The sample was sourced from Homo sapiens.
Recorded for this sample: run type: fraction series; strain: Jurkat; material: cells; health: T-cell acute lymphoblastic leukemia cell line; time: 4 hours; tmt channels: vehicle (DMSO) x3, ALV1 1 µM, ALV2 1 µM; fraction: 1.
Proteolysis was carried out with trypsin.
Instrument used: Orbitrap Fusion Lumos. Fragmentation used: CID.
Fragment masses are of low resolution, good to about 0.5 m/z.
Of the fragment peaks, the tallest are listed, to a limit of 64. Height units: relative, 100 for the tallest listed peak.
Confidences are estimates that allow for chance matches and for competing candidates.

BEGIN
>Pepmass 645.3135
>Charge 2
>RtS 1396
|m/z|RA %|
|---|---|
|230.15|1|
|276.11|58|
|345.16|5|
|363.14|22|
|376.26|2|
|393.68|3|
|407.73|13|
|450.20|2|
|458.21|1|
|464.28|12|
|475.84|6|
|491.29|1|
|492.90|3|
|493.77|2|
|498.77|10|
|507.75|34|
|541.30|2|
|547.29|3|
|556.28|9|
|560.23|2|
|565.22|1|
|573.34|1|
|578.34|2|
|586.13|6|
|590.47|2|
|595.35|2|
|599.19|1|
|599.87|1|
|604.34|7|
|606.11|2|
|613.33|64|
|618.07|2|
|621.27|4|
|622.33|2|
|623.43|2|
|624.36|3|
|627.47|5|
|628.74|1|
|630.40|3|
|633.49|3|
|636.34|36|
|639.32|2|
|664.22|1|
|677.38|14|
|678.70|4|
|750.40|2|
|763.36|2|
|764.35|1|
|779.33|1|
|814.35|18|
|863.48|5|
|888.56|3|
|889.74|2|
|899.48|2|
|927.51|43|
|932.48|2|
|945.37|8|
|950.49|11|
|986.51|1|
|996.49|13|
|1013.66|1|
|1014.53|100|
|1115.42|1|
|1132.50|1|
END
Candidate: [TMT6plex]-NM[Oxidation]SVHLSPC[Carbamidomethyl], near certain, 99%
Mods: a TMT 6/10/11-plex tag on the N-terminus, oxidation on M2 and carbamidomethylation on C9; Formula: C50[13C]4H89N14[15N]O17S2; Monoisotopic mass: 1288.6107 Da; Error: +1.4 ppm; Backbone bonds with an ion: 6 of 8; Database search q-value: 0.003; Taxon: Homo sapiens; Observed mass: 1288.612 Da; Stretches of unproven order: N1-S3
Peak assignments:
276.11 y2
363.14 y3
613.33 y5
578.34 b3
677.38 b4
814.35 b5
407.73 b5 2+
927.51 b6
464.28 b6 2+
1014.53 b7
507.75 b7 2+
556.28 b8 2+
345.16 y3-H2O
595.35 y5-H2O
996.49 b7-H2O
498.77 b7-H2O 2+
636.34 precursor-H2O 2+